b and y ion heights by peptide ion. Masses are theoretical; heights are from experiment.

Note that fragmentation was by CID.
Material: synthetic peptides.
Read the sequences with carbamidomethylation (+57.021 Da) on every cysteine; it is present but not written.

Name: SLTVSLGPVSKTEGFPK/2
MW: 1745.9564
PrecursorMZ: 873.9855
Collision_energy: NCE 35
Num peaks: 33
302.171 3 b3
391.234 1 y3
448.255 8 y4
488.271 2 b5
545.301 3 y10++
573.811 5 y11++
577.298 3 y5
601.356 2 b6
630.353 5 y12++
650.361 3 b13++
658.377 3 b7
673.869 18 y13++
678.346 7 y6
723.404 12 y14++
752.406 3 b15++
773.927 21 y15++
800.933 2 b16++
806.441 9 y7
830.469 4 y16++
854.498 3 b9
893.473 12 y8
992.541 1 y9
1069.625 2 b11
1089.594 56 y10
1146.615 100 y11
1170.673 2 b12
1259.699 19 y12
1299.715 11 b13
1346.731 28 y13
1356.737 3 b14
1445.800 3 y14
1503.805 21 b15
1546.848 1 y15

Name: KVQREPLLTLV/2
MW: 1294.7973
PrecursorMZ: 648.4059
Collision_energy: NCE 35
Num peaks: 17
231.170 2 y2
332.218 2 y3
426.259 4 b7++
482.801 23 b8++
512.330 4 b4
533.324 51 b9++
558.386 3 y5
589.866 100 b10++
641.373 7 b5
655.439 1 y6
738.426 2 b6
851.510 9 b7
940.583 2 y8
964.594 18 b8
1065.641 5 b9
1068.641 5 y9
1167.710 5 y10

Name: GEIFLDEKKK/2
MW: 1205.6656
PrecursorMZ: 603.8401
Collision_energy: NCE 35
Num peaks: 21
187.071 7 b2
275.208 10 y2
300.155 22 b3
380.732 3 y6++
403.303 15 y3
447.224 21 b4
454.266 22 y7++
466.740 4 b8++
510.808 100 y8++
530.787 13 b9++
532.345 47 y4
560.308 25 b5
575.329 33 y9++
647.372 47 y5
675.335 14 b6
760.456 59 y6
804.377 22 b7
907.525 79 y7
932.472 10 b8
1020.609 12 y8
1060.567 60 b9

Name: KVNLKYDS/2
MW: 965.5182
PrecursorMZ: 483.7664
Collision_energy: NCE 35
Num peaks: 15
221.077 6 y2
228.171 7 b2
292.200 3 b5++
342.214 2 b3
373.732 5 b6++
384.140 6 y3
431.245 100 b7++
455.298 12 b4
512.235 10 y4
583.393 20 b5
625.319 8 y5
739.362 42 y6
746.456 9 b6
838.430 34 y7
861.483 3 b7

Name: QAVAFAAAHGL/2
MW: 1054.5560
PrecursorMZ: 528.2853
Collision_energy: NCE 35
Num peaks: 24
189.123 2 y2
200.103 6 b2
270.150 2 y6++
299.171 15 b3
326.182 15 y3
343.685 3 y7++
370.208 7 b4
379.203 13 y8++
397.219 100 y4
428.737 8 y9++
434.227 8 b9++
462.738 29 b10++
464.256 8 y10++
468.257 53 y5
517.277 18 b5
539.294 77 y6
588.314 6 b6
659.351 6 b7
686.362 54 y7
730.388 3 b8
757.399 40 y8
856.468 21 y9
924.469 5 b10
927.505 1 y10